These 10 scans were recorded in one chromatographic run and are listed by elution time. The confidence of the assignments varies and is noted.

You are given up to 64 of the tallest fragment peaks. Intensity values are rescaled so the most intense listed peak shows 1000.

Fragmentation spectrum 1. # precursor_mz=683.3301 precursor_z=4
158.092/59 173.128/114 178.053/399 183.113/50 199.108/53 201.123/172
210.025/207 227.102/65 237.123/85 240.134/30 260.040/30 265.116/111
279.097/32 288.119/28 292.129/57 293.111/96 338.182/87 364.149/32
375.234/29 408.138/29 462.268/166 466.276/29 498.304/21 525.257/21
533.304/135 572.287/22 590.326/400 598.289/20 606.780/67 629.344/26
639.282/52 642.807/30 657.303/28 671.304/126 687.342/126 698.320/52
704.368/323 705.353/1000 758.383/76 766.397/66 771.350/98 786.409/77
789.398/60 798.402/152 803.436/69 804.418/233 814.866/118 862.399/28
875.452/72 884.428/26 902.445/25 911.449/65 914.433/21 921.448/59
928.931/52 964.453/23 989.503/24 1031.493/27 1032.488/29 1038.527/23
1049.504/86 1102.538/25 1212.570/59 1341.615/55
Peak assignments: y7 = 705.353, y6 = 590.326, y8 = 804.418, b2 = 201.123, y4 = 462.268, y5 = 533.304, b10++ = 671.304, y7-H2O = 687.342, b13++ = 814.866, a2 = 173.128, int YE-CO = 265.116, b12++ = 771.350, int YE = 293.111, b3 = 338.182, b8 = 1049.504, y8-H2O = 786.409, b6 = 758.383, y9 = 875.452, b9 = 1212.570, b7 = 921.448, y1-NH3 = 158.092, int YQ = 292.129, b10 = 1341.615, b11-NH3++ = 698.320, b2-H2O = 183.113, int YEA = 364.149, y3 = 375.234, b8-NH3 = 1032.488, b4 = 466.276, int AES = 288.119, b14-H2O++ = 862.399, b8-H2O = 1031.493, b5 = 629.344, y10 = 989.503, b8++ = 525.257
Call: SLHKYEYQYEAESLNAVN(+0.98)GASSLR
Reliability: very likely, 90%
Other possibilities: SLHKYEYQYEAESLN(+0.98)AVNGASSLR [long shot, 10%]
The site of the modification is ambiguous.

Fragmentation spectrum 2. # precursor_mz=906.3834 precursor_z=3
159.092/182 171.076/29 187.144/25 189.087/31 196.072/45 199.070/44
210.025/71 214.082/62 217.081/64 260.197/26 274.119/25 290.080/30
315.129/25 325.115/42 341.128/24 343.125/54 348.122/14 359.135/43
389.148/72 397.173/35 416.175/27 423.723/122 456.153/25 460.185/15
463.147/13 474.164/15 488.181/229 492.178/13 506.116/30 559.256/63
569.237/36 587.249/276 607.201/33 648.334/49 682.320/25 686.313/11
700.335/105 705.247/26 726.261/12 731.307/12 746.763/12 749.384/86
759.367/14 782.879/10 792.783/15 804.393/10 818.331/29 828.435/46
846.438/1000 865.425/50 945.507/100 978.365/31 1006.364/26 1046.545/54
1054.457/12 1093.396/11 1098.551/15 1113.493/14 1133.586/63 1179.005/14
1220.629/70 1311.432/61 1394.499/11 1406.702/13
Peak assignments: y7 = 846.438, int PTC(+57.02)EV = 587.249, int PTC(+57.02)E = 488.181, imm. W = 159.092, y7++ = 423.723, int PTC(+57.02)EVI = 700.335, y8 = 945.507, y6 = 749.384, int C(+57.02)EV = 389.148, y11 = 1220.629, int SE = 217.081, y10 = 1133.586, b3-H2O = 214.082, b12 = 1311.432, y9 = 1046.545, b4-H2O = 343.125, y5 = 648.334, y7-H2O = 828.435, int SE-H2O = 199.070, int PTC(+57.02) = 359.135, b6 = 607.201, int ST = 189.087, int DC(+57.02)N(+0.98)D = 506.116, int C(+57.02)E = 290.080, int ST-H2O = 171.076, int N(+0.98)DKG = 416.175, y2 = 260.197, int WS = 274.119, int PTC(+57.02)-H2O = 341.128, b14++ = 792.783, int GEWS = 460.185, b5-H2O = 474.164, int SEM = 348.122, y20++ = 1179.005, y19++ = 1113.493, y13-H2O++ = 759.367, y12 = 1406.702, int SEMD = 463.147, b5 = 492.178
Call: GSSEMDC(+57.02)N(+0.98)DKGEWSSTVPTC(+57.02)EVIK
Reliability: very likely, 90%

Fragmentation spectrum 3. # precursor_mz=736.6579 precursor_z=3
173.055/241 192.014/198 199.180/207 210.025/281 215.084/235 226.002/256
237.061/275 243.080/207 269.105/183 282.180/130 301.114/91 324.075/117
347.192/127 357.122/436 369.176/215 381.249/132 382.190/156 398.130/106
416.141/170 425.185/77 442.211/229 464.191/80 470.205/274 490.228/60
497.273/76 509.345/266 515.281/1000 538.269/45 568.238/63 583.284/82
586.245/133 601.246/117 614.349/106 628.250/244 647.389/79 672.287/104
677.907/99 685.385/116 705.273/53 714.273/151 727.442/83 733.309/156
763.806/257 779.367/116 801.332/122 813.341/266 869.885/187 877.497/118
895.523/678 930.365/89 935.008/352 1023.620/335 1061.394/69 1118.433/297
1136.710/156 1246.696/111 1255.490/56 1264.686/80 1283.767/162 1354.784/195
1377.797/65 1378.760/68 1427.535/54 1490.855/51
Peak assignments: b3 = 357.122, y9 = 1118.433, b4 = 470.205, y14++ = 813.341, y13++ = 763.806, y10++ = 628.250, a2 = 215.084, a4 = 442.211, b2 = 243.080, y15++ = 869.885, y12++ = 714.273, y6 = 801.332, y4 = 601.246, y5 = 672.287, y7 = 930.365, b5 = 583.284, y3 = 464.191, y10 = 1255.490, y12 = 1427.535, y12-H2O++ = 705.273
Call: C(+39.99)VNIIVVGDHGMEEAHC(+57.02)ER
Reliability: likely, 75%
Other possibilities: something else [long shot, 25%]

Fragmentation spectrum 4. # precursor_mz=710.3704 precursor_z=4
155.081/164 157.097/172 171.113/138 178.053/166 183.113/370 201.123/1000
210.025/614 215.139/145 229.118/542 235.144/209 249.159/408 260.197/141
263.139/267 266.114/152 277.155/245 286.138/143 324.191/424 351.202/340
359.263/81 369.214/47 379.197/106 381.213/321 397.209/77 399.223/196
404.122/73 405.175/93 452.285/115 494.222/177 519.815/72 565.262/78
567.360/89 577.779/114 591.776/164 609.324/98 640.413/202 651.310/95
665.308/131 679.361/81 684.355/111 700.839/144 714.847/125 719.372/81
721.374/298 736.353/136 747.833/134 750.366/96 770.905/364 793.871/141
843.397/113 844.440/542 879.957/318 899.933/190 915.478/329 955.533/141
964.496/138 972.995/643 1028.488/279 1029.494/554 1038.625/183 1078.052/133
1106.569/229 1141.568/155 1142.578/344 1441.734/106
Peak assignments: none made
Call: no peptide assigned

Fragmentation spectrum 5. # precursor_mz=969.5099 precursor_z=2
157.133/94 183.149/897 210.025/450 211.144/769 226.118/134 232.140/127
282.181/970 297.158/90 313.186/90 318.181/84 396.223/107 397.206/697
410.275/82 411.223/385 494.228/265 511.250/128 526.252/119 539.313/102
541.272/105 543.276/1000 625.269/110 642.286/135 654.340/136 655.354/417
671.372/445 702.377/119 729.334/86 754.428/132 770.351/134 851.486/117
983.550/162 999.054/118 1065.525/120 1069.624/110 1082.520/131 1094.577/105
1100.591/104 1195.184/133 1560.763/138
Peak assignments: b3 = 282.181, a2 = 183.149, b2 = 211.144, b5-NH3 = 494.228, b5 = 511.250, b4 = 396.223
Call: LPANDGGERIKSYFIEK isolated at M+1
Reliability: toss-up, 40%
Other possibilities: something else [toss-up, 60%]

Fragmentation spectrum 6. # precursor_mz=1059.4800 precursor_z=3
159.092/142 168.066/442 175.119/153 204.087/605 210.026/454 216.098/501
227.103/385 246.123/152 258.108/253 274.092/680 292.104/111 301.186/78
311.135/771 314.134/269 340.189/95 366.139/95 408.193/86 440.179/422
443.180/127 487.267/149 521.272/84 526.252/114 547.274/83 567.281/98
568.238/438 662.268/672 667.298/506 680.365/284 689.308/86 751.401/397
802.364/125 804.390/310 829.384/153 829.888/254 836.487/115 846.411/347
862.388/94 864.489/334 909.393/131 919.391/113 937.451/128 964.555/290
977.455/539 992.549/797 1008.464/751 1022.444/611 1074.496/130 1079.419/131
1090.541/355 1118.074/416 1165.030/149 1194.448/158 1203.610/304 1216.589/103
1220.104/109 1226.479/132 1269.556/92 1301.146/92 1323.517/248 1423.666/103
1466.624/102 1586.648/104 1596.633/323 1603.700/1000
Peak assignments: y14 = 1603.700, b3-H2O = 311.135, b6-H2O = 667.298, b5-H2O = 568.238, b4-H2O = 440.179, y10 = 1194.448, y1 = 175.119, y21++ = 1165.030, y14++ = 802.364, int PELAD = 526.252, y14-NH3 = 1586.648, int PEL = 340.189, y7 = 862.388, y3-NH3 = 408.193
Call: Q(+0.98)AQEQVYPELADTVPLAQGC(+57.02)DENGHSYR
Reliability: long shot, 35%
Other possibilities: QAQEQVYPELADTVPLAQGC(+57.02)DENGHSYR isolated at M+1 [long shot, 20%]; something else [toss-up, 45%]
Either deamidation, or the instrument picked a heavier isotope.

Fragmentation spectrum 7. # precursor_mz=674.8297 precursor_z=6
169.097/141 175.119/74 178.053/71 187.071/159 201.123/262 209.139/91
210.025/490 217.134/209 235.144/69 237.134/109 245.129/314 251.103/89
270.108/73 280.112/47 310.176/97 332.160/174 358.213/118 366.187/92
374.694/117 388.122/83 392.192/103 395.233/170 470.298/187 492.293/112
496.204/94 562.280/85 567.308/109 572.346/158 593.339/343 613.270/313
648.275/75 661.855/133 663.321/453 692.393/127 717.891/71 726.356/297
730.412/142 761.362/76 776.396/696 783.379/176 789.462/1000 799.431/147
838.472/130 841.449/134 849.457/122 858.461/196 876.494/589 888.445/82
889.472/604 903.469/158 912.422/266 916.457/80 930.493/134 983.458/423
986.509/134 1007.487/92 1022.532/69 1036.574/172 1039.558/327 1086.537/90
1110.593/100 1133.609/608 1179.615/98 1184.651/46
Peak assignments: a2 = 201.123, b4 = 470.298, y13++ = 799.431, y15++ = 930.493, y7 = 838.472, y12++ = 717.891, y10 = 1184.651
Call: DIKIPEGPDFFDEDYTGNQYVYLHAQFPSHKLEK isolated at M+3
Reliability: toss-up, 55%
Other possibilities: something else [toss-up, 45%]

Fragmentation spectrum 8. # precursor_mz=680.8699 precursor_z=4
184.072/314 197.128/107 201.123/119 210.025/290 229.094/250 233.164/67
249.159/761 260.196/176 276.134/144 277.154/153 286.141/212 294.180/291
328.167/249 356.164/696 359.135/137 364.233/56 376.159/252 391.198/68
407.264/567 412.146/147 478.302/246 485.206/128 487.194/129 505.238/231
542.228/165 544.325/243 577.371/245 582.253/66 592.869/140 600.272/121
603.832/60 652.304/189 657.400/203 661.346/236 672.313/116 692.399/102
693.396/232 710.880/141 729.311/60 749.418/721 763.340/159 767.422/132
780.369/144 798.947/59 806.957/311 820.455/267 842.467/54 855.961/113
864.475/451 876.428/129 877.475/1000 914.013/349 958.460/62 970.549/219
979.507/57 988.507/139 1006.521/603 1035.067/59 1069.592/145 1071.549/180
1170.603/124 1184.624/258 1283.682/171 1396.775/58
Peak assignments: a2 = 249.159, y3 = 407.264, y15++ = 864.475, y16++ = 914.013, y14++ = 806.957, y2 = 294.180, int NNF = 376.159, y4 = 544.325, y12++ = 693.396, b4 = 505.238, y17++ = 970.549, y5 = 657.400, b5 = 652.304, b6-NH3 = 763.340, b2 = 277.154, b6 = 780.369, b7-NH3 = 876.428, y15-NH3++ = 855.961, b3 = 391.198, int IIH = 364.233
Call: YINNFQIVDNLSDRGSLIIHLFK isolated at M+1
Reliability: near certain, 98%

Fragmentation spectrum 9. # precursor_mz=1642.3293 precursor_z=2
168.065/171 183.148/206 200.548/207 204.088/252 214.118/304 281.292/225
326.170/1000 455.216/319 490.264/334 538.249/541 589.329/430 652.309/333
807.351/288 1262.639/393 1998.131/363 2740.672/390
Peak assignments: int PID = 326.170, y6 = 589.329, y12 = 1262.639, y5 = 490.264, int PIDE = 455.216, b2 = 214.118
Call: VNPIDETLPAQNIDIQQMGGPWYLVNAASK isolated at M+1
Reliability: toss-up, 55%
Other possibilities: something else [toss-up, 45%]

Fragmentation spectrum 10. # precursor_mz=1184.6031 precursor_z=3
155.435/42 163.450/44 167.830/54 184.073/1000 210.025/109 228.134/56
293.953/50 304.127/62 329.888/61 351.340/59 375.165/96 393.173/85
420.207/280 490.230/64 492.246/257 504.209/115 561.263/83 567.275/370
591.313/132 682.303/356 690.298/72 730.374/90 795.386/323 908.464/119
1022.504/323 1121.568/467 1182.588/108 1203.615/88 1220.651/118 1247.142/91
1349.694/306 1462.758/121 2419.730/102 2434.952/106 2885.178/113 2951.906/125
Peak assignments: y10 = 1121.568, y5 = 567.275, y6 = 682.303, y9 = 1022.504, y7 = 795.386, y12 = 1349.694, y4 = 420.207, b5 = 492.246, b6 = 591.313, y13 = 1462.758, y8 = 908.464, y11 = 1220.651, y11-NH3 = 1203.615, int SSFA = 393.173, int NI = 228.134
Call: VSSFAVSPN(+0.98)YEILFFASDILEVVNIIDFSGEK isolated at M+1
Reliability: toss-up, 50%
Other possibilities: VSSFAVSPNYEILFFASDILEVVNIIDFSGEK isolated at M+2 [long shot, 35%]
Either deamidation, or the instrument picked a heavier isotope.

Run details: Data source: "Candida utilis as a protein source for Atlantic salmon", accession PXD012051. The sample derives from Salmo salar. Atlantic salmon were fed a fishmeal control diet or diets with soybean meal and/or Candida utilis yeast to study distal intestine responses and plasma proteome changes. Plasma from four fish per diet (fishmeal, soybean meal, soybean meal plus 200 g/kg C. utilis, fishmeal plus 200 g/kg C. utilis) was sampled after 30 days of feeding and analysed by label-free proteomics. Recorded for this sample: material: blood plasma. Proteins were cut into peptides with trypsin. The mass spectrometer was Q Exactive.